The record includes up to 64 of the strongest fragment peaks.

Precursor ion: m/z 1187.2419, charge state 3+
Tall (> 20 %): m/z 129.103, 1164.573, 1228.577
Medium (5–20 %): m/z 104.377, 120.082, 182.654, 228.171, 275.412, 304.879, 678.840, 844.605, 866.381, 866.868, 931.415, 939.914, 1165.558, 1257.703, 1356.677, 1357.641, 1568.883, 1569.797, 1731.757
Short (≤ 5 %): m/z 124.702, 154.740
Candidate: MEALREAQSDVEEGADFLIVKPSLSYM[Oxidation]DIMR - very weak, 30% or MEALREAQSDVEEGADFLIVKPSLSYMDIM[Oxidation]R - very weak, 30% or anything else - weak, 40%
Ion assignments for the leading candidate: 1228.577 [y10], 1164.573 [y10-64], 931.415 [y7], 1356.677 [y11], 939.914 [b17^2+], 1731.757 [b16], 866.381 [b16^2+], 228.171 [internal VK], 678.840 [y11^2+], 120.082 [Imm-F]

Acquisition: Sample source (organism): Bacillus subtilis subsp. subtilis str. 168. The sample: strain: 168. Digestion was done with trypsin. The experiment used Q Exactive as its mass spectrometer.